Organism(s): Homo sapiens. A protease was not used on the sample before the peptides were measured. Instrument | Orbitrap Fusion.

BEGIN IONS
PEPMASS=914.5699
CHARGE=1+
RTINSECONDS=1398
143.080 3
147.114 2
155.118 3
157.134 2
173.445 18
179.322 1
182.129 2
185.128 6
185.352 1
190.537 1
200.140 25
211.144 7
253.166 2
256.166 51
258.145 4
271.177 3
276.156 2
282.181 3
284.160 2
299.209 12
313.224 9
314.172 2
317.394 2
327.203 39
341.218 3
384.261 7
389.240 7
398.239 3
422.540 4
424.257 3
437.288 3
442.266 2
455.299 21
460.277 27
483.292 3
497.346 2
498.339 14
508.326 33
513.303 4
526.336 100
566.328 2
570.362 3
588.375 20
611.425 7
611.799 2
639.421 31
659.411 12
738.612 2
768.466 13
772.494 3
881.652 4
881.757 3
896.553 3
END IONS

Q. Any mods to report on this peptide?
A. No modification to report.

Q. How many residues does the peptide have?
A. 9 residues in total.

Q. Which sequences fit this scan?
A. AALAKAIEK [0.99]

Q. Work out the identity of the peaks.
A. 526.336 b6 | 256.166 b3 | 327.203 b4 | 508.326 b6-H2O | 639.421 b7 | 460.277 y4 | 200.140 int. AK | 455.299 b5 | 588.375 y5 | 498.339 a6 | 768.466 b8 | 659.411 y6 | 299.209 a4 | 313.224 int. LAK | 389.240 y3 | 611.425 a7 | 384.261 int. ALAK | 185.128 int. AL | 258.145 y2-H2O | 896.553 precursor-H2O | 772.494 y7 | 271.177 int. AKA | 437.288 b5-H2O | 570.362 y5-H2O | 143.080 b2 | 442.266 y4-H2O | 157.134 int. AL-CO | 314.172 int. AIE | 147.114 y1 | 276.156 y2

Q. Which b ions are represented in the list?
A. b2, b3, b4, b5, b6, b7 and b8.

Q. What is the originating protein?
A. cAMP-dependent protein kinase type I-alpha regulatory subunit (PRKAR1A, P10644), residues 126 to 134.